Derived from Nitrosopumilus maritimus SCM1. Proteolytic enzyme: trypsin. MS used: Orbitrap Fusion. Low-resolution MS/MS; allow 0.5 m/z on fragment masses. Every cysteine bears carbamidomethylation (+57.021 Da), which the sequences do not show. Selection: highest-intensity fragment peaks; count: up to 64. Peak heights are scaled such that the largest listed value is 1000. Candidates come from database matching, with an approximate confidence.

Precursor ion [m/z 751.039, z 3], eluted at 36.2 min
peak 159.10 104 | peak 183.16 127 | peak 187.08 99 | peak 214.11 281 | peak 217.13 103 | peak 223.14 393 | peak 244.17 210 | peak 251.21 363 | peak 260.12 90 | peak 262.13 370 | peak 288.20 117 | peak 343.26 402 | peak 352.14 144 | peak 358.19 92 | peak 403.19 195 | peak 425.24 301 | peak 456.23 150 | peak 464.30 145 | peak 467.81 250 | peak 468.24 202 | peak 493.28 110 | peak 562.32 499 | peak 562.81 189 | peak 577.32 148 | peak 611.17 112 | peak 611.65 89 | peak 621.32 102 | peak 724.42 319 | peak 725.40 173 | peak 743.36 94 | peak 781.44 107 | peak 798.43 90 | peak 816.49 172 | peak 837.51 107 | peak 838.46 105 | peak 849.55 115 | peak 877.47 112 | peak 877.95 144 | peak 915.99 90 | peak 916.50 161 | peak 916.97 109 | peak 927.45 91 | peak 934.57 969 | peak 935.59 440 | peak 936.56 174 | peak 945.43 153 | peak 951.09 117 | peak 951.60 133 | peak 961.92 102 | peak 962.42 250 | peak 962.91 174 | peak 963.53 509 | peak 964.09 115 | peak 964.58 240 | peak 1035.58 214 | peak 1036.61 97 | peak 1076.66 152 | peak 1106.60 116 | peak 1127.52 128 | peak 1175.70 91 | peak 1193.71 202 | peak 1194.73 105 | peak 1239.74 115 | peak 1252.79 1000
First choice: VSTDPENDSLSATPLFITTDK
Confidence: high
Modified residues: none | Explained intensity: 41% | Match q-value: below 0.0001 | Protein's organism: Nitrosopumilus maritimus | Neutral mass: 2250.095 Da | Order not shown by the fragments: P5-N7, D8-S9, D20-K21
Peaks accounted for:
peak 159.10 104 a2 | peak 183.16 127 ? | peak 187.08 99 b2 | peak 214.11 281 ? | peak 217.13 103 ? | peak 223.14 393 ? | peak 244.17 210 y2-H2O | peak 251.21 363 ? | peak 260.12 90 a3 | peak 262.13 370 y2 | peak 288.20 117 b3 | peak 343.26 402 ? | peak 352.14 144 ? | peak 358.19 92 ? | peak 403.19 195 b4 | peak 425.24 301 ? | peak 456.23 150 ? | peak 464.30 145 y4 | peak 467.81 250 y8²⁺ | peak 468.24 202 ? | peak 493.28 110 ? | peak 562.32 499 ? | peak 562.81 189 ? | peak 577.32 148 y5 | peak 611.17 112 ? | peak 611.65 89 ? | peak 621.32 102 ? | peak 724.42 319 y6 | peak 725.40 173 y6 isotope | peak 743.36 94 b7 | peak 781.44 107 ? | peak 798.43 90 ? | peak 816.49 172 ? | peak 837.51 107 y7 | peak 838.46 105 ? | peak 849.55 115 ? | peak 877.47 112 ? | peak 877.95 144 ? | peak 915.99 90 y17-H2O²⁺ | peak 916.50 161 ? | peak 916.97 109 ? | peak 927.45 91 b9-H2O | peak 934.57 969 y8 | peak 935.59 440 y8 isotope | peak 936.56 174 ? | peak 945.43 153 b9 | peak 951.09 117 ? | peak 951.60 133 ? | peak 961.92 102 ? | peak 962.42 250 ? | peak 962.91 174 ? | peak 963.53 509 ? | peak 964.09 115 ? | peak 964.58 240 ? | peak 1035.58 214 y9 | peak 1036.61 97 y9 isotope | peak 1076.66 152 y20²⁺ | peak 1106.60 116 y10 | peak 1127.52 128 b11-H2O | peak 1175.70 91 y11-H2O | peak 1193.71 202 y11 | peak 1194.73 105 y11 isotope | peak 1239.74 115 ? | peak 1252.79 1000 ?